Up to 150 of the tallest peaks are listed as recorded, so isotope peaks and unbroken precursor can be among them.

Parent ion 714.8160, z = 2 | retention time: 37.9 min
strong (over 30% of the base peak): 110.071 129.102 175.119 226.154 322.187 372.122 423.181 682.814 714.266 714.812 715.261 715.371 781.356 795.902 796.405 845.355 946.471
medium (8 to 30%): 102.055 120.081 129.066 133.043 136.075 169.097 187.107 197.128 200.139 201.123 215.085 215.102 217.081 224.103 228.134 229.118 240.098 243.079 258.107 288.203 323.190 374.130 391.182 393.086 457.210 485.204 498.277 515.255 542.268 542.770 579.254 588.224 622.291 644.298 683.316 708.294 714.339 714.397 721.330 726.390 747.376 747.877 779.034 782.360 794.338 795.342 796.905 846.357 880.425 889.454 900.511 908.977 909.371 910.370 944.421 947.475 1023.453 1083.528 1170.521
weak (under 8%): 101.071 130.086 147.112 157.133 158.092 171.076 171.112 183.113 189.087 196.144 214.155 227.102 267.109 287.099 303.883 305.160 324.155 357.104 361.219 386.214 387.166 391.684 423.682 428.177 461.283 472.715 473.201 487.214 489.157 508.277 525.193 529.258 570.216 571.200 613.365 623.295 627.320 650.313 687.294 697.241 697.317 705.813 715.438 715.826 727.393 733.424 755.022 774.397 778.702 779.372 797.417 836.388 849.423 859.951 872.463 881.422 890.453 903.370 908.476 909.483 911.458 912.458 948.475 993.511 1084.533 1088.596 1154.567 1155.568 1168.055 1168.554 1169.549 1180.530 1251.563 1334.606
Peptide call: C(+39.99)VELVHEEM(+15.99)QR, 75%; alternatively other, 25%
Neutral mass: 1427.617 Da
Assignments: 110.071 imm. H, 781.356 y6-64, 845.355 y6, 372.122 b3, 682.814 precursor-64^2, 175.119 y1, 714.812 precursor^2, 423.181 y6^2, 485.204 b4, 644.298 y5-64, 708.294 y5, 880.425 y7-64, 391.182 y6-64^2, 944.421 y7, 683.316 precursor-64^2 M+1, 102.055 imm. E, 579.254 y4, 721.330 b6, 243.079 b2, 782.360 y6-64 M+1, 515.255 y4-64, 215.085 a2, 846.357 y6 M+1, 457.210 a4, 472.715 y7^2, 158.092 y1-17, 423.682 y6^2 M+1, 386.214 y3-64, 881.422 y7-64 M+1, 101.071 imm. Q, 391.684 y6-64^2 M+1, 705.813 precursor-18^2, 529.258 y8^2, 993.511 y8-64

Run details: The sample comes from Homo sapiens. Deep label-free proteomics of cardiac biopsies taken during mitral valve surgery from patients with mitral valve regurgitation and dilated left atrium but no atrial fibrillation, comparing right atrium, left atrium and left ventricle. These runs cover only right atrial biopsies from three individuals, each pre-fractionated into 12 high-pH fractions. Conditions of this sample: material: right atrium biopsy; clinical group: mitral valve regurgitation; fraction: 11. Protein cleavage by trypsin. MS2 spectra: HCD, acquired on Q Exactive.